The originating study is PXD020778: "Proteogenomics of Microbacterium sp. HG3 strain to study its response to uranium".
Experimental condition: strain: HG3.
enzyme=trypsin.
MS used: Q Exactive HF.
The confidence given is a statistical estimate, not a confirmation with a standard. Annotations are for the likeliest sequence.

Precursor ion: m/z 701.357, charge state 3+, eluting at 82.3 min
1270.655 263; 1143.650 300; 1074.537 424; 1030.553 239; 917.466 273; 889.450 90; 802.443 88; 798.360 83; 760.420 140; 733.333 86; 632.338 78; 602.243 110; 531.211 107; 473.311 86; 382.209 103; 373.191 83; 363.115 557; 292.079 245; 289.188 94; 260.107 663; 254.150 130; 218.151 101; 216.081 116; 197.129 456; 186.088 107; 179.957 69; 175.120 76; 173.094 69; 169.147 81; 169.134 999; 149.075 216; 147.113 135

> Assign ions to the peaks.
147.113 [y1 +K] | 218.151 [y2 +A] | 289.188 [y3 +A] | 473.311 [y5 +AL] | 760.420 [y8 +TAD] | 889.450 [y9 +E] | 1074.537 [y11 +GQ] | 1270.655 [y13 +PV] | 292.079 [b2 +C[+57.0215]M] | 363.115 [b3 +A] | 733.333 [b7] | 254.150 [int(PVG)] | 382.209 [int(PVGQ)]

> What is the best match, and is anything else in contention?
C[+57.0215]MAISVAVPVGQETADALAAK (99%)

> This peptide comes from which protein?
methylmalonate-semialdehyde dehydrogenase (CoA acylating) (PWF71_15125, A0AAJ6AN26, Microbacterium maritypicum), residues 282 to 302; it is shared, with other genes numbering 3.

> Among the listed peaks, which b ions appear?
b2, b3 and b7.

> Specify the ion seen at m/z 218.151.
m/z 218.151 is due to y2, that is, the last 2 residues (AK), charge 1+.

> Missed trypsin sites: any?
Missed sites: 0.